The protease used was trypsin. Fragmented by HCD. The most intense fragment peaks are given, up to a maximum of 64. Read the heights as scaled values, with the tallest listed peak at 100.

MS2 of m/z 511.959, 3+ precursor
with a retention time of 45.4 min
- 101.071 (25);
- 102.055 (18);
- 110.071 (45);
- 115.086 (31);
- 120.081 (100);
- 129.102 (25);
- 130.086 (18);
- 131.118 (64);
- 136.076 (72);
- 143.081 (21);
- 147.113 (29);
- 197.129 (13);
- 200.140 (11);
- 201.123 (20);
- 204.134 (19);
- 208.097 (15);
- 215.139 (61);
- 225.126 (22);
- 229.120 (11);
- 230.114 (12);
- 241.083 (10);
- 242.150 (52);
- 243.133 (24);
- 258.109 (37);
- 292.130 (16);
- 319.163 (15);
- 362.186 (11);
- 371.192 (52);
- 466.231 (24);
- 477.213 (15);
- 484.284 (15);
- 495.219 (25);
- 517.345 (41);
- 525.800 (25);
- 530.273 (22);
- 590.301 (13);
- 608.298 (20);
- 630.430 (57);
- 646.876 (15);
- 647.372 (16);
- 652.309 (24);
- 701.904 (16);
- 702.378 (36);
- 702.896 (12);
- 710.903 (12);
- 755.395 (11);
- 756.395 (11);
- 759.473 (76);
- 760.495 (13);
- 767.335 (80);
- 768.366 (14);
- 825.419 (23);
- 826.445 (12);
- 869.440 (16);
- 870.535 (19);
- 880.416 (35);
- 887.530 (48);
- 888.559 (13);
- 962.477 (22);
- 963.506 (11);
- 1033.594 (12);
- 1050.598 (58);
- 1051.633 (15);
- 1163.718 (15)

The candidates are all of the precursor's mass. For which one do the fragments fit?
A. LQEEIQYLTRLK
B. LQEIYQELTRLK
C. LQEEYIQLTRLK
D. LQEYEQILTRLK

Answer: B
The number of matched b and y ions is 7 for A, 12 for B, 7 for C and 7 for D.

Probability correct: 0.99
Assignments: 147.113 [y1], 517.345 [y4], 630.430 [y5], 759.473 [y6], 887.530 [y7], 1050.598 [y8], 525.800 [y8^2], 646.876 [y10^2], 710.903 [y11^2], 242.150 [b2], 371.192 [b3], 484.284 [b4], 129.102 [y1-18], 130.086 [y1-17], 200.140 [y3-17^2], 702.378 [y11-17^2], 225.126 [b2-17], 101.071 [imm(Q)], 102.055 [imm(E)], 136.076 [imm(Y)], 647.372 [y10^2 M+1]